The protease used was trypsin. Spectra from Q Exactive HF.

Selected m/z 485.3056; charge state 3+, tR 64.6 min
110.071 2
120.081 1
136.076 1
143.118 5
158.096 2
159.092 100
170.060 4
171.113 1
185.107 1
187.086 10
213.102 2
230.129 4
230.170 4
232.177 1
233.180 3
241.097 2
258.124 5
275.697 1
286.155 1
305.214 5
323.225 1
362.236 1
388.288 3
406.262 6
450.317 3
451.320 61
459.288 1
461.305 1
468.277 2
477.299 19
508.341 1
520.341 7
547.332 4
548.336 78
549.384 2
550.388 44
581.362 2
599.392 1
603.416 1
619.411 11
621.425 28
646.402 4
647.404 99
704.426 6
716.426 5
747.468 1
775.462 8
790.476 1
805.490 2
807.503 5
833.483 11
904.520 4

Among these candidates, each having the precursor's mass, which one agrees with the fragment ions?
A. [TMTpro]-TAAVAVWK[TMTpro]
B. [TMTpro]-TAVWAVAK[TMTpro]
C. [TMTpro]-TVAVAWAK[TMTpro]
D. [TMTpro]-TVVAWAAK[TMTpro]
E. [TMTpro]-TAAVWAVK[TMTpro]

Candidate E, [TMTpro]-TAAVWAVK[TMTpro]. Matched b and y fragment ions: 6 for A, 5 for B, 2 for C, 2 for D and 11 for E.

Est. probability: 99%
Fragment assignments: [(159.092, "immonium W"), (647.404, "b4"), (548.336, "b3"), (451.320, "y1"), (550.388, "y2"), (621.425, "y3"), (477.299, "b2"), (619.411, "a4"), (833.483, "b5"), (520.341, "a3"), (406.262, "b1"), (305.214, "tag ion"), (143.118, "internal AV-CO"), (807.503, "y4"), (258.124, "internal WA"), (230.129, "internal WA-CO"), (904.520, "b6"), (805.490, "a5"), (459.288, "b2-H2O"), (275.697, "y2^2"), (286.155, "internal VW"), (171.113, "internal AV"), (790.476, "y4-NH3"), (603.416, "y3-H2O")]